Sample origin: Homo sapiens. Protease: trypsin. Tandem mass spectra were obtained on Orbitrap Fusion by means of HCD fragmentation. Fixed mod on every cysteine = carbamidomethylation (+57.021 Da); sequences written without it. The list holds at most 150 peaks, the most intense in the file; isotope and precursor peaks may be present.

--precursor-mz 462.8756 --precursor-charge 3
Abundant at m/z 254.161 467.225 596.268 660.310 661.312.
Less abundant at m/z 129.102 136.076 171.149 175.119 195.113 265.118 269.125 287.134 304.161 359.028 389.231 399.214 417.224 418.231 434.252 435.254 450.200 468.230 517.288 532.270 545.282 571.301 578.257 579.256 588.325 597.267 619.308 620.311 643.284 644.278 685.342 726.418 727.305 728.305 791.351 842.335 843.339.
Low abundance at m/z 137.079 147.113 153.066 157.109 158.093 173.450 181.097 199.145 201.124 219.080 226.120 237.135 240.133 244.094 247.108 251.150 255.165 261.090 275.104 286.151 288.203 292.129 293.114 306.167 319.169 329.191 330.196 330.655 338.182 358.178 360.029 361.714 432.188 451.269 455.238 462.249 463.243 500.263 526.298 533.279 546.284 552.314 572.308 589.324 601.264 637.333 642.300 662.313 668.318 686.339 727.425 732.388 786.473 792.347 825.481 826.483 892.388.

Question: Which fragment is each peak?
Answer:
ion	m/z
y1+ +R	175.119
y2+ +E	304.161
y3+ +Y	467.225
y4+ +E	596.268
y5+ +M	727.305
y6+ +D	842.335
b2+ +RP	254.161
b3+ +Y	417.224
b4+ +Q	545.282
b5+ +D	660.310
b5++	330.655
b6+ +M	791.351
y1-H2O+	157.109
y1-NH3+	158.093
y2-H2O+	286.151
y2-NH3+	287.134
y3-NH3+	450.200
y4-H2O+	578.257
b2-NH3+	237.135
b3-H2O+	399.214
b5-H2O+	642.300
b5-NH3+	643.284
a3+	389.231
a4+	517.288
int. QD	244.094
int. ME	261.090
int. EY-CO	265.118
int. EY-H2O	275.104
int. YQ	292.129
int. EY	293.114
Y immonium	136.076
Y immonium isotope	137.079
b2+ isotope	255.165
b3+ isotope	418.231
y3+ isotope	468.230
b4+ isotope	546.284
y4-H2O+ isotope	579.256
y4+ isotope	597.267
b5+ isotope	661.312
b5+ 2nd isotope	662.313
y5+ isotope	728.305
b6+ isotope	792.347
y6+ isotope	843.339

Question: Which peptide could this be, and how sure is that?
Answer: RPYQDMEYER
ID confidence: firm
Competing matches: none in contention

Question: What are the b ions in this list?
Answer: b2, b3, b4, b5 and b6.

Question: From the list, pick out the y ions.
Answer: y1, y2, y3, y4, y5 and y6.